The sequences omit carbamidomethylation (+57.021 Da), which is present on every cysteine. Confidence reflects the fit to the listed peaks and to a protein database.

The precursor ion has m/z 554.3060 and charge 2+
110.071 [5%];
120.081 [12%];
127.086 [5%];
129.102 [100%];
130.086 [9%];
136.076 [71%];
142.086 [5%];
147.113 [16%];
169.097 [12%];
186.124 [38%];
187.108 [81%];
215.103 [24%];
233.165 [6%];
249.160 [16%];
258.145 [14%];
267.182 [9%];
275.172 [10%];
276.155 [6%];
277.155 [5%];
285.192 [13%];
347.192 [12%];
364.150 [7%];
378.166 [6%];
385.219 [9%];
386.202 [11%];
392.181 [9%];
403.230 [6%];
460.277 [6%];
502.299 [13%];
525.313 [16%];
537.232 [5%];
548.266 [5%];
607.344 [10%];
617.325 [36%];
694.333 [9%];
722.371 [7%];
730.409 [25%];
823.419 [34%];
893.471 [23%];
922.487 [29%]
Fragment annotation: imm F = 120.08, y1-H2O = 129.10, y1-NH3 = 130.09, y1 = 147.11, b2-NH3 = 169.10, b2 = 186.12, y2-H2O = 258.15, b3-H2O = 267.18, y2 = 276.16, b3 = 285.19, y3 = 347.19, int(TDF) = 364.15, y4 = 460.28, y5 = 607.34, y6 = 722.37, y7 = 823.42, y8 = 922.49
Interpretation: GKVTDFLAEK
Confidence: high
Theoretical neutral mass: 1106.5972 Da
Intensity explained: 45%
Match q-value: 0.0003
Measured neutral mass: 1106.597 Da

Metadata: Proteins were proteolysed with trypsin. The instrument was Orbitrap Exploris 480, and the fragmentation method was HCD.